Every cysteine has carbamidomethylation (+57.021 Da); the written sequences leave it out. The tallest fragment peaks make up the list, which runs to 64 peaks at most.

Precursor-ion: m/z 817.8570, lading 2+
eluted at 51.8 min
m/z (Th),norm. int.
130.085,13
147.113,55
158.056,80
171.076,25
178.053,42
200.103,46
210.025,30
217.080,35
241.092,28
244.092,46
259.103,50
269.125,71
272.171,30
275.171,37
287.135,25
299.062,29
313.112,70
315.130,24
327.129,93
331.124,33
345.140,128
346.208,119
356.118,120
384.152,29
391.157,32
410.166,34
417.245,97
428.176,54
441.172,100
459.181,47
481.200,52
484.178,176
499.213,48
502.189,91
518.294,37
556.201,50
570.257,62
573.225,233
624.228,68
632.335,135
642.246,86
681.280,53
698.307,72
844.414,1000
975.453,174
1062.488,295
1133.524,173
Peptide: (carb)-NTDQASMPDNTAAQK, very likely, 85% or something unlisted, long shot, 15%
PTMs: carbamylation on the N-terminus
Calculated monoisotopic mass: 1633.7002 Da
Error: -0.5 ppm
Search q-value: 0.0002
Peak annotations: y1-NH3 (130.085) | y1 (147.113) | b1 (158.056) | internal-QA (200.103) | internal-TD (217.080) | b2-H2O (241.092) | internal-DQ (244.092) | b2 (259.103) | internal-QAS-H2O (269.125) | y2 (275.171) | internal-QAS (287.135) | internal-DNT-H2O (313.112) | internal-DQA (315.130) | internal-PDN (327.129) | internal-DNT (331.124) | internal-TDQ (345.140) | y3 (346.208) | b3-H2O (356.118) | y4 (417.245) | internal-PDNT (428.176) | b4-H2O (484.178) | internal-PDNTA (499.213) | b4 (502.189) | y5 (518.294) | b5-NH3 (556.201) | b5 (573.225) | y6 (632.335) | b6-H2O (642.246) | y8 (844.414) | y9 (975.453) | y10 (1062.488) | y11 (1133.524)

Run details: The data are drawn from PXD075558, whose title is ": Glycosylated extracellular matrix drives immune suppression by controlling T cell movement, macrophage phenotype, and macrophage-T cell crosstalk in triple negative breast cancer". The sample is from Homo sapiens. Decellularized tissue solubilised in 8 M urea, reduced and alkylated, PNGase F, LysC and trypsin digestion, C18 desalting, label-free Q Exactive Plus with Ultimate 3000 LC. The enzyme used for digestion was trypsin.